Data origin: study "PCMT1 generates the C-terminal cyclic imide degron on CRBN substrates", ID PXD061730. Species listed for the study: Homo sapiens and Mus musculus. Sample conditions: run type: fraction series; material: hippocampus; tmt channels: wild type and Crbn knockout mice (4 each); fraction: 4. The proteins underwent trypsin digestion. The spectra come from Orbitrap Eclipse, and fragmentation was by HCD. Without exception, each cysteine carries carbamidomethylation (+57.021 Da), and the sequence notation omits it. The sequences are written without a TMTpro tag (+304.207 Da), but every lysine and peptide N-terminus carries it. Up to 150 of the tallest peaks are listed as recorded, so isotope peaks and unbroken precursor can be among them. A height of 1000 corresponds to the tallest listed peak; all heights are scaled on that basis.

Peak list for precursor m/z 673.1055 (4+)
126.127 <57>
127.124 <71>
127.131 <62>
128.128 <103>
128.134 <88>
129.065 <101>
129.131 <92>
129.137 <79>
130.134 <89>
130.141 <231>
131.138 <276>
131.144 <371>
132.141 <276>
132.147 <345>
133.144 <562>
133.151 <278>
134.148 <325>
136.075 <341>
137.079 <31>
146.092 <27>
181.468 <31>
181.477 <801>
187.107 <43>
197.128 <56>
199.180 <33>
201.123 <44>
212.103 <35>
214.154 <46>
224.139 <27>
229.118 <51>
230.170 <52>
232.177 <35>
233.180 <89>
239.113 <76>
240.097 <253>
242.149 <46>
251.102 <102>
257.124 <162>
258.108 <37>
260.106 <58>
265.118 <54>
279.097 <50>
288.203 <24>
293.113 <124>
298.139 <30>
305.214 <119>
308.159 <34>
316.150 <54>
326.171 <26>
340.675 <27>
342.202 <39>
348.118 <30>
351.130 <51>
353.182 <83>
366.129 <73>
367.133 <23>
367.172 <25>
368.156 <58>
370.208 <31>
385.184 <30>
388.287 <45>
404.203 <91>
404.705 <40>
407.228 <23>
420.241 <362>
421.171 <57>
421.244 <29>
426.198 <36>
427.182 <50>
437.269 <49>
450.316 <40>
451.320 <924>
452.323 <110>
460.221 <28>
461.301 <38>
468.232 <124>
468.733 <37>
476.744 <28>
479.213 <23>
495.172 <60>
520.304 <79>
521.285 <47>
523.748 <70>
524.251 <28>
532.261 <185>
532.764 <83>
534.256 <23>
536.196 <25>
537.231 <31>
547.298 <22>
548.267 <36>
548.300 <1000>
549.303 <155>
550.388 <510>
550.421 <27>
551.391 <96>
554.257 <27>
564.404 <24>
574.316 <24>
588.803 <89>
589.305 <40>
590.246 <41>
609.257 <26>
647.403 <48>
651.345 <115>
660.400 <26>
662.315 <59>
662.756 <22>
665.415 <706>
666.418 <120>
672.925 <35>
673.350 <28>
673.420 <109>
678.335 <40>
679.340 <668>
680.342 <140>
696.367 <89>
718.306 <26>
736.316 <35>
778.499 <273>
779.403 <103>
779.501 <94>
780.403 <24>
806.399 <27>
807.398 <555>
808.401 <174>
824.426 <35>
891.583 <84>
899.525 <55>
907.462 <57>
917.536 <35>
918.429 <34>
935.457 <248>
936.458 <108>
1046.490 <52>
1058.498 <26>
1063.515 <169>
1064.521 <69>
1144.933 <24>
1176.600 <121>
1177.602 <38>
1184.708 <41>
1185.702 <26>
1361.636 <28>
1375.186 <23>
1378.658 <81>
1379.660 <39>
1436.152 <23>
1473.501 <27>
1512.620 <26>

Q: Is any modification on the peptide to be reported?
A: No reportable modification.

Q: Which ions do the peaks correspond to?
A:
451.320,y_1 +K
550.388,y_2 +V
665.415,y_3 +D
778.499,y_4 +L
891.583,y_5 +L
420.241,b_1 +D
548.300,b_2 +Q
679.340,b_3 +M
807.398,b_4 +Q
935.457,b_5 +Q
1063.515,b_6 +Q
1176.600,b_7 +L
1378.658,b_9 +SD
647.403,y_3-H2O
662.315,b_3-NH3
918.429,b_5-NH3
1046.490,b_6-NH3
1361.636,b_9-NH3
520.304,a_2
651.345,a_3
779.403,a_4
907.462,a_5
201.123,int LS
214.154,int QL-CO
229.118,int LD
240.097,int EQ-H2O
242.149,int QL
251.102,int DY-CO
257.124,int QQ
258.108,int EQ
260.106,int QM
265.118,int YE-CO
279.097,int DY
293.113,int YE
298.139,int LSD-H2O
316.150,int LSD
342.202,int LLD
348.118,int SDY-H2O
366.129,int SDY
370.208,int QQL
385.184,int QQQ
421.171,int YEQ
479.213,int LSDY
495.172,int SDYE
534.256,int YEQL
536.196,int DYEQ
136.075,Imm-Y
305.214,intact tag
126.127,reporter
127.124,reporter
127.131,reporter
128.128,reporter
128.134,reporter
129.131,reporter
129.137,reporter
130.134,reporter
130.141,reporter
131.138,reporter
131.144,reporter
132.141,reporter
132.147,reporter
133.144,reporter
133.151,reporter
134.148,reporter
137.079,Imm-Y M+1
367.133,int SDY M+1
421.244,b_1 M+1
452.323,y_1 M+1
549.303,b_2 M+1
551.391,y_2 M+1
666.418,y_3 M+1
680.342,b_3 M+1
779.501,y_4 M+1
780.403,a_4 M+1
808.401,b_4 M+1
936.458,b_5 M+1
1064.521,b_6 M+1
1177.602,b_7 M+1
1379.660,b_9 M+1

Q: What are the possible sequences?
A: DQMQQQLSDYEQLLDVK
Match probability: 99%

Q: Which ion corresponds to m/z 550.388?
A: mz=550.388; ion=y_2; description=the last 2 residues (VK), charge 1+

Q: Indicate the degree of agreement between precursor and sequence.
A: With a calculated m/z of 673.1054, the error comes to +0.1 ppm.